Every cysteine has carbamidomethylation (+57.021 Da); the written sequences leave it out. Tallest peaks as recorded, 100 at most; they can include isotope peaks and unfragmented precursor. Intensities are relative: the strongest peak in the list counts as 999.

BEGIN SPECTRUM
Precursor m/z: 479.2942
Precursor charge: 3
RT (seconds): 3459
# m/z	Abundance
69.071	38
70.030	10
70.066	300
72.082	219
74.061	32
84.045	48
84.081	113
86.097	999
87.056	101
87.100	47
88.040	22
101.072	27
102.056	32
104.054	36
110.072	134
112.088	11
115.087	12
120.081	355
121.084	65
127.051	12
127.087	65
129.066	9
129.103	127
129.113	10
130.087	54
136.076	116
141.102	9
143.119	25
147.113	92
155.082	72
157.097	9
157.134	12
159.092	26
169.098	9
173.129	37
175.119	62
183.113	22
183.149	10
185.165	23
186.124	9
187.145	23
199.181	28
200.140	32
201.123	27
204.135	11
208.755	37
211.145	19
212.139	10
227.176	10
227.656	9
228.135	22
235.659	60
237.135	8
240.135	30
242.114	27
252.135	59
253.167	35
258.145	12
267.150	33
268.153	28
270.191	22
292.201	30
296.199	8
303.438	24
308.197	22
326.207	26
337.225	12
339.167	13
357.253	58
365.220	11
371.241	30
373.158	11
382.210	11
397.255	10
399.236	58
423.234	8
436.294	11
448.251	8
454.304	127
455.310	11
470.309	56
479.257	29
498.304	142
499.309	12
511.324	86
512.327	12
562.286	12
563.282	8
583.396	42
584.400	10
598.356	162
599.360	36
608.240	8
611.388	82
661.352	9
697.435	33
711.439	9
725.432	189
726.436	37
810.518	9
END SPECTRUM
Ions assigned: Imm-L/I (86.097) | Imm-P (70.066) | Imm-V (72.082) | b6 (725.432) | y6 (598.356) | b4 (498.304) | y4 (454.304) | y1-H2O (129.103) | Imm-K-NH3 (84.081) | Imm-N (87.056) | y1 (147.113) | y5 (511.324) | b5 (611.388) | internal GP (155.082) | b2-NH3++ (127.087) | internal GPP (252.135) | b3 (399.236) | y3 (357.253) | a4 (470.309) | y1-NH3 (130.087) | Imm-E-H2O (84.045) | Imm-L/I iso1 (87.100) | a5 (583.396) | b6 iso1 (726.436) | internal IS-CO (173.129) | y6 iso1 (599.360) | b2-NH3 (253.167) | a6 (697.435) | internal LN-CO (200.140) | y1++ (74.061) | Imm-E (102.056) | a3 (371.241) | internal ISG-H2O (240.135) | internal IS (201.123) | internal SGP (242.114) | internal IS-H2O (183.113) | b2 (270.191) | internal LN (228.135) | internal PPL (308.197) | internal PL (211.145) | internal SGPP (339.167) | y5 iso1 (512.327) | internal ISG (258.145) | b4 iso1 (499.309) | internal GPPL (365.220) | y4 iso1 (455.310) | b3-NH3 (382.210) | Imm-R-NH3 (112.088) | y4-H2O (436.294) | Imm-R (129.113) | internal PL-CO (183.149) | a5 iso1 (584.400) | y7 (711.439) | y4++ (227.656)
Putative peptide: LREVLNISGPPLK
Estimated probability: 99%
Alternatives: none
Modifications: none | Calculated mass: 1434.8558 Da | Error: +3.4 ppm | Bond coverage: 10 of 12 | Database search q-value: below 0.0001 | Protein: Cytosol aminopeptidase (LAP3, A0ABI7ZES9) | Precursor neutral mass: 1434.861 Da

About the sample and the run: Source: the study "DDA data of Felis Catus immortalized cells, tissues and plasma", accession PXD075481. The sample under study is from Felis catus. Recorded for this sample: material: brain tissue; health: healthy. The peptides result from digestion with trypsin. Fragmentation was carried out by HCD, with Q Exactive HF as the instrument.